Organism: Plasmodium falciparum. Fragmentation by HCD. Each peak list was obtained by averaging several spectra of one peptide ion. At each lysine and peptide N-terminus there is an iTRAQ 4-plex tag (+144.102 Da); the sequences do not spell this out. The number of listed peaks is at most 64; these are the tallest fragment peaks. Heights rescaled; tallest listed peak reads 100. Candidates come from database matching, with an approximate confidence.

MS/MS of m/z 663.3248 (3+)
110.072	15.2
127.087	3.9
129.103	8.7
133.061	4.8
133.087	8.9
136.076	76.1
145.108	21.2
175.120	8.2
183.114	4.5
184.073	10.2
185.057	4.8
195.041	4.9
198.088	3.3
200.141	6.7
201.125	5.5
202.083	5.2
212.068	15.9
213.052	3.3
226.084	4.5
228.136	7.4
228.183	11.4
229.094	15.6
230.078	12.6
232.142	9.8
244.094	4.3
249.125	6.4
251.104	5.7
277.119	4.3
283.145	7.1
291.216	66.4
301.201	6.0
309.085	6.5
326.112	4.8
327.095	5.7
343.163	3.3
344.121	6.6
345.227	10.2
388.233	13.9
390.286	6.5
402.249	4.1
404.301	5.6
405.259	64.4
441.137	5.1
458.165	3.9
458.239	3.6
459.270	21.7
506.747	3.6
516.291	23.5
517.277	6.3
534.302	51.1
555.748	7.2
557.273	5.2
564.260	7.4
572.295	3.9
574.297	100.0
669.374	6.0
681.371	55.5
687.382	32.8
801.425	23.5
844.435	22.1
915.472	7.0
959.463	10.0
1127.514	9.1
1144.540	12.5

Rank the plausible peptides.
SLNDLNNNDYFENK
Estimated confidence: very strong

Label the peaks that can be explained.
[(291.22, "y1"), (405.26, "y2"), (534.30, "y3"), (681.37, "y4"), (844.44, "y5"), (959.46, "y6"), (232.14, "b1"), (345.23, "b2"), (459.27, "b3"), (574.30, "b4"), (687.38, "b5"), (801.43, "b6"), (915.47, "b7"), (1144.54, "b9"), (388.23, "y2-NH3"), (516.29, "y3-H2O"), (517.28, "y3-NH3"), (557.27, "b4-NH3"), (669.37, "b5-H2O"), (1127.51, "b9-NH3"), (200.14, "LN-CO internal"), (202.08, "ND-CO internal"), (226.08, "EN-H2O internal"), (228.14, "LN internal"), (229.09, "NN internal"), (230.08, "ND internal"), (244.09, "EN internal"), (249.13, "FE-CO internal"), (277.12, "FE internal"), (343.16, "LND internal"), (344.12, "NND internal"), (458.17, "NNND internal"), (136.08, "Y immonium"), (145.11, "intact tag")]

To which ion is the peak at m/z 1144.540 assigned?
mz=1144.540; ion=b9; description=the first 9 residues (SLNDLNNND), charge 1+

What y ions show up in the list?
y1, y2, y3, y4, y5 and y6.